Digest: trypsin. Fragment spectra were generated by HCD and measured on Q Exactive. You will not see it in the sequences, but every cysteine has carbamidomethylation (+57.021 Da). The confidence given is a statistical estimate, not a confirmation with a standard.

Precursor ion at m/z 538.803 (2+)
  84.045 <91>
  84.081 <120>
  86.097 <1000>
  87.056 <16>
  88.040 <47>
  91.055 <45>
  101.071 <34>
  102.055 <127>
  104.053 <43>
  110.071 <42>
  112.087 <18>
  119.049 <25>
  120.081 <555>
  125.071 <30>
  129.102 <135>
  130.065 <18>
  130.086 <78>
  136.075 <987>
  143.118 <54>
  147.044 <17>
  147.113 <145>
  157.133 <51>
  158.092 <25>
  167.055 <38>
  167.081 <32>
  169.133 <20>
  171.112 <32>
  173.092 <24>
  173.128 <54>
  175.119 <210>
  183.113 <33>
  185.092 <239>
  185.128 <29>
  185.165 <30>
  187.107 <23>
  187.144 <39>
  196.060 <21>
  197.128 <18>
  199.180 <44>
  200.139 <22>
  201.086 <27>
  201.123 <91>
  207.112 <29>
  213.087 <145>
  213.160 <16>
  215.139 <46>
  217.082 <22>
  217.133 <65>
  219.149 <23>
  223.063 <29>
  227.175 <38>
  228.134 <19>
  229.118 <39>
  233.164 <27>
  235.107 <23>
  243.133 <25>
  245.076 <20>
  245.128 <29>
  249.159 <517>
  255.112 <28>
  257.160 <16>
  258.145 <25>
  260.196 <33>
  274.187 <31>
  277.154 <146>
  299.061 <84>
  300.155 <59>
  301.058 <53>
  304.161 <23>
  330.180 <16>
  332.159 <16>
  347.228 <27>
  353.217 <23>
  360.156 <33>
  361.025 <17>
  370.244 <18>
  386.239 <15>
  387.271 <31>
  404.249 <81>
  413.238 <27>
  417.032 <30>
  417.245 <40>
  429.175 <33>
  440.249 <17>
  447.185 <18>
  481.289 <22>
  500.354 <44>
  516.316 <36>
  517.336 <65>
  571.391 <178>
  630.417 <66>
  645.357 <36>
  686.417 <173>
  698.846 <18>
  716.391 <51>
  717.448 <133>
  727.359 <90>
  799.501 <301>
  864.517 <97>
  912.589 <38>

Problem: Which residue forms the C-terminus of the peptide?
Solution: Lysine (K).

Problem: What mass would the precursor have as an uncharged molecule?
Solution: The calculation (m/z − 1.00728) × 2 returns 1075.591 Da.

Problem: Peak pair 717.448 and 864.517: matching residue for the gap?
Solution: gap=147.069; residue=phenylalanine (F); residue mass=147.068

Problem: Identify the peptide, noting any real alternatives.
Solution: DPFSLLGSIK, very high, 99%

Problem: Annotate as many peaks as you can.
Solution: 147.113 (y1 +K); 260.196 (y2 +I); 347.228 (y3 +S); 404.249 (y4 +G); 517.336 (y5 +L); 630.417 (y6 +L); 717.448 (y7 +S); 864.517 (y8 +F); 481.289 (y9^2 +P); 213.087 (b2 +DP); 360.156 (b3 +F); 447.185 (b4 +S); 129.102 (y1-18); 130.086 (y1-17); 386.239 (y4-18); 429.175 (b4-18); 88.040 (a1); 185.092 (a2); 332.159 (a3); 258.145 (internal LGS); 84.081 (K-17 immonium); 86.097 (L/I immonium); 120.081 (F immonium)
Likely also present: YLLDALLVR, 2+, precursor 538.33. Ions: 175.119 (y1); 274.187 (y2); 277.154 (b2); 387.271 (y3); 500.354 (y4); 571.391 (y5); 686.417 (y6); 799.501 (y7); 912.589 (y8)